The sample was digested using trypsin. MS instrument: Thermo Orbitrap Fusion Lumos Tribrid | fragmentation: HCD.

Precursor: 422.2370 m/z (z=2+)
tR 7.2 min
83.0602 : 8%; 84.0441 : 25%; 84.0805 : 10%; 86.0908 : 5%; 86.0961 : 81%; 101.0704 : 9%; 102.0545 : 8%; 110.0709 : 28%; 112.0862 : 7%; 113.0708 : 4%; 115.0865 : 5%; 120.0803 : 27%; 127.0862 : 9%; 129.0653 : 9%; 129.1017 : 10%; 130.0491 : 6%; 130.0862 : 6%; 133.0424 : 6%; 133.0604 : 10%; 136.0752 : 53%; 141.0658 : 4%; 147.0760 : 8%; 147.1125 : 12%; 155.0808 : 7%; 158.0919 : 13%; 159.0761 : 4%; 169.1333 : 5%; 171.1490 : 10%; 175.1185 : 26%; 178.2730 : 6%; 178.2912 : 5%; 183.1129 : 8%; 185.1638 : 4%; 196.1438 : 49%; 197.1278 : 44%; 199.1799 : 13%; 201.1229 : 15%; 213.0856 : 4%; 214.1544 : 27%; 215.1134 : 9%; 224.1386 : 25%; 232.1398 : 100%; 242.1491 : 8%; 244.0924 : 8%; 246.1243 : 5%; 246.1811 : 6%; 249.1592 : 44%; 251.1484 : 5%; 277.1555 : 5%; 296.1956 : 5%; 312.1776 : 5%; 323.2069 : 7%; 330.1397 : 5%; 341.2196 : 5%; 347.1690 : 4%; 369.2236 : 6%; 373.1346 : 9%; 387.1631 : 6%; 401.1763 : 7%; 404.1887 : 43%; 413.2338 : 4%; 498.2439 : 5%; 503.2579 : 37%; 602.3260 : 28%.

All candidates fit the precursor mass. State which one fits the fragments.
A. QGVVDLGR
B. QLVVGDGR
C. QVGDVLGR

Answer: B (QLVVGDGR).

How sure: confident
Fragment matches: imm Q-NH3 (84.0441), imm L/I (86.0961), a1 (101.0704), imm R-NH3 (112.0862), y1-NH3 (158.0919), y1 (175.1185), a2 (214.1544), y2-NH3 (215.1134), b2-H2O (224.1386), y2 (232.1398), b2 (242.1491), b3-H2O (323.2069), y3-NH3 (330.1397), b3 (341.2196), y3 (347.1690), y4-NH3 (387.1631), y4 (404.1887), precursor-H2O 2+ (413.2338), y5 (503.2579), y6 (602.3260)